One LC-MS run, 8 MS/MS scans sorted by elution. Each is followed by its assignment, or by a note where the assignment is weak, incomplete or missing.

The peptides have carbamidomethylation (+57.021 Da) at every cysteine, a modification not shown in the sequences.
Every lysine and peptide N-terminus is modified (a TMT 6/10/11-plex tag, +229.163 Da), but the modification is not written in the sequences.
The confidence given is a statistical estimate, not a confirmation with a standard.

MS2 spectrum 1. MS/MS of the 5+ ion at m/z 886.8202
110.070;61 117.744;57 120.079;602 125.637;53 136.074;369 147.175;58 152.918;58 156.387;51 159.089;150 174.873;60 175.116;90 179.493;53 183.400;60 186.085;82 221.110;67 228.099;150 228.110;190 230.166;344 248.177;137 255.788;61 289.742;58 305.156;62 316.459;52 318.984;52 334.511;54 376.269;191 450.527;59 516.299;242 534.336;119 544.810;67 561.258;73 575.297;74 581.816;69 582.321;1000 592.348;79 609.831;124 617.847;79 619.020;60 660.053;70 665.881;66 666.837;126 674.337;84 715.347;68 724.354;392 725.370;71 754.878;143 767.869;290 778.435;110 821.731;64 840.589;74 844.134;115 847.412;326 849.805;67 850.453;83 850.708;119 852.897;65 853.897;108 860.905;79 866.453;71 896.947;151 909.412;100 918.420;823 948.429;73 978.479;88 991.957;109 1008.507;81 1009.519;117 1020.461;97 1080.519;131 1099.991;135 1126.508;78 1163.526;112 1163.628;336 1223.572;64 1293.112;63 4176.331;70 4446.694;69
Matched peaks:
120.079 imm. F
136.074 imm. Y
159.089 imm. W
175.116 y1
186.085 int(NA)
230.166 intact tag
516.299 b5++
544.810 b6++
561.258 b3
582.321 y7++
666.837 b8++
674.337 b4
715.347 b9-H2O++
724.354 b9++
754.878 y10++
767.869 b10++
847.412 y12++
860.905 b11++
896.947 y13++
909.412 b12-H2O++
918.420 b12++
978.479 y14++
991.957 b13++
1020.461 b14++
1080.519 y16++
1126.508 b17-NH3++
1163.526 b18++
1163.628 y7
1223.572 y20++
Putative peptide: GCNIKGEDDSWDFGTGAGFYVNATEDPWKANYR via the M+2 peak
P(correct): 99%
PTMs: only the fixed ones | Intensity explained: 63%

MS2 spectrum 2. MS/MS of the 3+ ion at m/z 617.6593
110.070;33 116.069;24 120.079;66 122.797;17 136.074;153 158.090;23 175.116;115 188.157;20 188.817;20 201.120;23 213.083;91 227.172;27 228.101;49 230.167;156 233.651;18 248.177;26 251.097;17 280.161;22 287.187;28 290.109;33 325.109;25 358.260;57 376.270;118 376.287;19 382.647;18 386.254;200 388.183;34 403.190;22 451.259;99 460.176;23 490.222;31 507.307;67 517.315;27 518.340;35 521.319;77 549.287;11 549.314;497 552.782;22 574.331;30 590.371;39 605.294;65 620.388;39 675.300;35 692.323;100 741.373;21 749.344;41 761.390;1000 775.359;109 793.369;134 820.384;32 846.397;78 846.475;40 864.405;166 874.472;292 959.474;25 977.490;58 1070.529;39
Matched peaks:
136.074 imm. Y
158.090 y1-NH3
175.116 y1
213.083 int(PD)
227.172 int(LL)
230.167 intact tag
287.187 b1
358.260 a2
386.254 b2
388.183 y7-H2O++
451.259 y3
521.319 a3
549.314 b3
605.294 y5
675.300 y6-NH3
692.323 y6
761.390 b5
775.359 y7-H2O
793.369 y7
846.397 y8-H2O
846.475 a6
864.405 y8
874.472 b6
959.474 y9-H2O
977.490 y9
Putative peptide: GVYPDLLATSGD(-18.01)YLR
P(correct): 75%
Next best: GVYPDLLATS(-18.01)GDYLR (prob. 10%)

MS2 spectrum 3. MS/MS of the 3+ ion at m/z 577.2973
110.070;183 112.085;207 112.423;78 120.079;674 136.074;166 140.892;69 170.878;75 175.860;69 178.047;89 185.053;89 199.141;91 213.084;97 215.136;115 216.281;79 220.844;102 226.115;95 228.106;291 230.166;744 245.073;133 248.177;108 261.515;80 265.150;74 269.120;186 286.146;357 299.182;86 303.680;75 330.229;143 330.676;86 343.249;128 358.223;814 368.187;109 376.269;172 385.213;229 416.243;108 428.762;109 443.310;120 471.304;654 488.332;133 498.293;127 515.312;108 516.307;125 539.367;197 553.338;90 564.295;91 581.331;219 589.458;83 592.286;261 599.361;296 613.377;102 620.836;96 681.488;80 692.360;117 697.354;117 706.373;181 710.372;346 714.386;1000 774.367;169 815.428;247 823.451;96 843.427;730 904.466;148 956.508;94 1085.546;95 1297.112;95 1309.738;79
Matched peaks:
112.085 imm. R-NH3
230.166 intact tag
269.120 y2-NH3
286.146 y2
330.229 a1
358.223 b1
368.187 y3-NH3
385.213 y3
443.310 a2
471.304 b2
498.293 y4
581.331 y5-CH4SO
599.361 b3
697.354 b4-NH3
710.372 y6-CH4SO
714.386 b4
774.367 y6
815.428 a5
823.451 y7-CH4SO
843.427 b5
956.508 b6
1085.546 b7
Putative peptide: QLQDELEM(+15.99)LVE(-18.01)R
P(correct): 85%
PTMs: oxidation on M8 and dehydration on E11 | Intensity explained: 56%

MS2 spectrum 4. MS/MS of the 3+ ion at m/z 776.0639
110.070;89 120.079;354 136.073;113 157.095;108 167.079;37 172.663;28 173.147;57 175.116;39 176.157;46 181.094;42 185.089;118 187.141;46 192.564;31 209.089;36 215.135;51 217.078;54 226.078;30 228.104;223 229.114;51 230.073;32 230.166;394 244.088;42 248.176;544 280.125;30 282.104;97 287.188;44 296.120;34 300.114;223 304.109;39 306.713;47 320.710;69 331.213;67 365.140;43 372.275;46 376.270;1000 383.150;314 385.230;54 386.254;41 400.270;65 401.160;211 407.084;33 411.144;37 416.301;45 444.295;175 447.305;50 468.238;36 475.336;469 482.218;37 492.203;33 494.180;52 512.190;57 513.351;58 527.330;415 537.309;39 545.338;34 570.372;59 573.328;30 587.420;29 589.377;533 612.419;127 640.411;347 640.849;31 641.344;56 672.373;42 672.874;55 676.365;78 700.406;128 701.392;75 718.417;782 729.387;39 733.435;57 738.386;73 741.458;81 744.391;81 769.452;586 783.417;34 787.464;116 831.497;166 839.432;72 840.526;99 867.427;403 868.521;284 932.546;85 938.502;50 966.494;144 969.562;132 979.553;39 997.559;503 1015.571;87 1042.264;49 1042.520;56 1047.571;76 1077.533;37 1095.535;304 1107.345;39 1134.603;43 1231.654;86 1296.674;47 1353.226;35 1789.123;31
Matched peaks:
157.095 int(PS-CO)
167.079 int(PS-H2O)
185.089 int(PS)
187.141 int(TI-CO)
215.135 int(TI)
217.078 int(DT)
226.078 int(EN-H2O)
229.114 int(EV)
230.166 intact tag
244.088 int(EN)
282.104 int(PSD-H2O)
300.114 int(PSD)
304.109 int(SDT)
331.213 b1
376.270 y1
401.160 int(PSDT)
416.301 a2
444.295 b2
475.336 y2
527.330 b3-H3PO4
589.377 y3
640.411 b4-H3PO4
700.406 y4-H2O
701.392 y4-NH3
718.417 y4
738.386 b4
769.452 b5-H3PO4
831.497 y5
839.432 a5
867.427 b5
868.521 b6-H3PO4
932.546 y6
938.502 a6
966.494 b6
997.559 b7-H3PO4
1047.571 y7
1077.533 b7-H2O
1095.535 b7
1134.603 y8
1231.654 y9
1296.674 b10-H3PO4
Putative peptide: TIT(+79.97)LEVEPSDTIENVK
P(correct): 98%
PTMs: phosphorylation on T3 | Intensity explained: 66%

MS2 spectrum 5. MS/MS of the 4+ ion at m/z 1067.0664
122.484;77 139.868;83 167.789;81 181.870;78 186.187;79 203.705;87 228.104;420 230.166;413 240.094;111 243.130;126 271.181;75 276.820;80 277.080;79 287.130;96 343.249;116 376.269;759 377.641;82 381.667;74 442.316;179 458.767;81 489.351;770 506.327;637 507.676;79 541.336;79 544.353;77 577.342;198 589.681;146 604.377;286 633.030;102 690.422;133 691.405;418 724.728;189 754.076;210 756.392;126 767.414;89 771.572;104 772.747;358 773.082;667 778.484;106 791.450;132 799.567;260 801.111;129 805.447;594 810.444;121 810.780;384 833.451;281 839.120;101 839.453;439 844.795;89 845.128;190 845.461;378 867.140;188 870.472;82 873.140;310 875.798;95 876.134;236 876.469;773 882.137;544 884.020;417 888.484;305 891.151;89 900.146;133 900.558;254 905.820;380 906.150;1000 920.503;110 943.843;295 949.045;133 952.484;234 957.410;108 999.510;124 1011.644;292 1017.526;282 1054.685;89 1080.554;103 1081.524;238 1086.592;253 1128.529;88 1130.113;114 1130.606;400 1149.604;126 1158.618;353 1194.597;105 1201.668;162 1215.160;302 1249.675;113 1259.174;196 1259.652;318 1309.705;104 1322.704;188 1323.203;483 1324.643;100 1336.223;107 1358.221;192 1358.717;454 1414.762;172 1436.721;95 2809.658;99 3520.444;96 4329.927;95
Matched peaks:
230.166 intact tag
287.130 int(SQA)
343.249 b1
376.269 y1
442.316 b2
489.351 y2
506.327 b5++
589.681 b10+++
604.377 y3
691.405 y4
724.728 b13+++
756.392 int(PN(+0.98)GEK)
771.572 a3
772.747 b15+++
773.082 b15+++ 13C
799.567 b3
805.447 y5
810.444 b16+++
810.780 b16+++ 13C
839.453 b17+++
882.137 b18+++
884.020 b10++
888.484 y6-CH4SO
905.820 b19+++
906.150 b19+++ 13C
952.484 y6
1011.644 b5
1017.526 y7-CH4SO
1081.524 y7
1086.592 b13++
1130.113 b14++
1130.606 y8-CH4SO
1149.604 b15-H2O++
1158.618 b15++
1194.597 y8
1215.160 b16++
1249.675 b17-H2O++
1259.652 y9-CH4SO
1322.704 b18++
1323.203 b18++ 13C
1358.221 b19++
1358.717 b19++ 13C
1414.762 b20++
1436.721 y10
Putative peptide: IVKPN(+0.98)GEKPDEFESGISQALLELEM(+15.99)NSDLK via the M+1 peak
P(correct): 90%
PTMs: deamidation on N5 and oxidation on M25 | Intensity explained: 64%

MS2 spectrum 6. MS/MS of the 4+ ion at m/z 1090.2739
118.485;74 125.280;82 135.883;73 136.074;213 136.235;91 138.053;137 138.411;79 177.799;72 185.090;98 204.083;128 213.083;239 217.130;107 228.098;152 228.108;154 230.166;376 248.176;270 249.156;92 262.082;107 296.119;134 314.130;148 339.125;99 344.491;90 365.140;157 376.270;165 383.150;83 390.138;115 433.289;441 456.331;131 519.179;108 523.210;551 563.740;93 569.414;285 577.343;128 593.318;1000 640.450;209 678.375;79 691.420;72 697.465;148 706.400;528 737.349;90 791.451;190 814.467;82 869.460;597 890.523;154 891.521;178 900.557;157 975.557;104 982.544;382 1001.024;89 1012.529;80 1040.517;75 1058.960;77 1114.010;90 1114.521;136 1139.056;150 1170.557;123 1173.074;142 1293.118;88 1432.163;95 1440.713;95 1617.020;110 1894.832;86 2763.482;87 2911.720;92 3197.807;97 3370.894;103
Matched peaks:
136.074 imm. Y
230.166 intact tag
296.119 int(PDT-H2O)
314.130 int(PDT)
376.270 y1
433.289 y2
523.210 int(PFYD)
593.318 y3
706.400 y4
869.460 y5
982.544 y6
1114.521 b18++
1293.118 b21++
1432.163 b23++
1894.832 b15-CH4SO
Putative peptide: N(+0.98)M(+15.99)QEPIALHEMDTSN(+0.98)GVLLPFYDPDTSIIYLCGK
P(correct): 65%
Next best: N(+0.98)M(+15.99)QEPIALHEMDTSNGVLLPFYDPDTSIIYLCGK via the M+1 peak (prob. 15%); NM(+15.99)Q(+0.98)EPIALHEMDTSN(+0.98)GVLLPFYDPDTSIIYLCGK (prob. 5%)

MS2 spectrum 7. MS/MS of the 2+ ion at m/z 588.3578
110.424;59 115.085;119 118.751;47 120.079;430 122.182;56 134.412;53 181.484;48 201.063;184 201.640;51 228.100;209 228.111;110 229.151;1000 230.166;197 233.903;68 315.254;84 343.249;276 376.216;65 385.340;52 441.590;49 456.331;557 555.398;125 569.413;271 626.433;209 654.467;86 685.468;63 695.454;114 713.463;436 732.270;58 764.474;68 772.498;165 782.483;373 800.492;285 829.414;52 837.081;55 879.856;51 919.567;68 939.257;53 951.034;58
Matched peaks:
120.079 imm. F
229.151 y2
230.166 intact tag
315.254 a1
343.249 b1
376.216 y3
456.331 b2
569.413 b3
626.433 b4
685.468 a5
695.454 b5-H2O
713.463 b5
772.498 a6
782.483 b6-H2O
800.492 b6
Putative peptide: ILIGSSFPL
P(correct): 99%
PTMs: only the fixed ones | Intensity explained: 72%

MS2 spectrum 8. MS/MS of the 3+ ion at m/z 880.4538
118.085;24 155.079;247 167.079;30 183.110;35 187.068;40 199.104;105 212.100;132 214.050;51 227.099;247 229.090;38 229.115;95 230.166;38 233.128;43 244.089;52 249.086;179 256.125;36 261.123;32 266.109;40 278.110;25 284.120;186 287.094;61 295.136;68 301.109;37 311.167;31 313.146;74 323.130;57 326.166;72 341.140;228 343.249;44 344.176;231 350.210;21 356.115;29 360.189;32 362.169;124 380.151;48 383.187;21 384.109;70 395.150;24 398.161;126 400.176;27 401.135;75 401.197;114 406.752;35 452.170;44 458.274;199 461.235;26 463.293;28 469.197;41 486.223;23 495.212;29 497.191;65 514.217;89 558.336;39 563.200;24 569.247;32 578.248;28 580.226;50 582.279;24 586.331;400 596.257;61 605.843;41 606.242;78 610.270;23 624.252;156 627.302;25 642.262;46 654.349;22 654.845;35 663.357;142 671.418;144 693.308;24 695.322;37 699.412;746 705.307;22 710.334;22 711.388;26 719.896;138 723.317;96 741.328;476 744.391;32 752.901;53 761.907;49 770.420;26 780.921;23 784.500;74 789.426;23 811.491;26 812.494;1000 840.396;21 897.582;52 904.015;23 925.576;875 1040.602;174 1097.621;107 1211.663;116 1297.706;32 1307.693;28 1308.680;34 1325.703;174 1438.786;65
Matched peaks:
118.085 y1
155.079 int(PG)
187.068 int(GE)
199.104 int(PE-CO)
212.100 int(PGG)
227.099 int(PE)
229.090 int(NN)
229.115 y2-H2O
230.166 intact tag
233.128 int(M(+15.99)L-CO)
244.089 int(DQ)
249.086 int(TM(+15.99))
261.123 int(M(+15.99)L)
266.109 int(EGP-H2O)
284.120 int(EGP)
287.094 int(N(+0.98)GN)
301.109 int(GGEG)
311.167 int(VPGG)
326.166 y3-H2O
341.140 int(PGGE)
343.249 b1
344.176 y3
360.189 int(M(+15.99)LV)
362.169 int(ITM(+15.99))
383.187 y4-H2O
398.161 int(PGGEG)
400.176 int(LN(+0.98)GN)
401.135 int(N(+0.98)GNN)
401.197 y4
458.274 b2
461.235 int(TM(+15.99)LV)
495.212 int(PGGEGP)
558.336 a3
569.247 y6-H2O
586.331 b3
671.418 a4
699.412 b4
723.317 y8-H2O
741.328 y8
784.500 a5
812.494 b5
840.396 y9
897.582 a6
925.576 b6
1040.602 b7
1097.621 b8
1211.663 b9
1297.706 a10
1307.693 b10-H2O
1308.680 b10-NH3
1325.703 b10
1438.786 b11
Putative peptide: LDQILLN(+0.98)GNNITM(+15.99)LVPGGEGPEV
P(correct): 99%
PTMs: deamidation on N7 and oxidation on M13 | Intensity explained: 78%

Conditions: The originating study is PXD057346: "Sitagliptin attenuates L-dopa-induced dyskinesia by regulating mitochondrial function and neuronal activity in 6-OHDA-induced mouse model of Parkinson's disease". In terms of species, the sample is from Mus musculus. The sample: run type: fraction series; material: striatum; mixed conditions: vehicle + L-dopa and sitagliptin + L-dopa; fraction: fraction 03. Enzyme used for proteolysis: trypsin. The spectra come from Orbitrap Exploris 240, and fragmentation was by HCD.